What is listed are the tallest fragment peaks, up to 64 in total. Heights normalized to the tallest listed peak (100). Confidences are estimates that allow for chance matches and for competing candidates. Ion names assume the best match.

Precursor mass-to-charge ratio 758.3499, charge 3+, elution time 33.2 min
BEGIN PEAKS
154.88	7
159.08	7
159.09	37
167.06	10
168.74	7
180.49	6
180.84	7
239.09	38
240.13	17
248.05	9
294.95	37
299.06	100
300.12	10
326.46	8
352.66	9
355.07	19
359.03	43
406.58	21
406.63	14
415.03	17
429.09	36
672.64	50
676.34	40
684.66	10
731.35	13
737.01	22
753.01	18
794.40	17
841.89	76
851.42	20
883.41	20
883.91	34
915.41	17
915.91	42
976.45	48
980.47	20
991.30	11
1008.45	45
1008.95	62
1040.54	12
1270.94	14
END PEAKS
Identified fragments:
m/z 794.40: y8
m/z 851.42: y9 +G
m/z 980.47: y10 +E
m/z 676.34: y13^2 +KKD
m/z 841.89: y16^2 +SED
m/z 915.41: y17^2 +M(+15.99)
m/z 1008.45: y18^2 +W
m/z 672.64: y18^3
m/z 159.08: b2 +AS
m/z 883.41: y17-64^2
m/z 976.45: y18-64^2
m/z 240.13: b3-18
m/z 737.01: parent-64^3
m/z 159.09: Imm-W
m/z 883.91: y17-64^2+i
m/z 1008.95: y18^2+i
Possible peptides:
* ASVWM(+15.99)SEDKKDEGSGTSTSVR, 0.90
PTMs: oxidation on M5
Chemical formula: C92H149N27O38S
Calculated mass: 2272.0278 Da
Precursor error: +0.1 ppm
Explained intensity: 51%
Protein: Serine-rich single-pass membrane protein 1 (SSMEM1, Q8WWF3)
Order not fixed by the main ion series: A1-S2, S6-D8, K9-D11, S14-R21

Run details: Sample species: Homo sapiens. The sample was digested using trypsin. Fragmentation was carried out by HCD.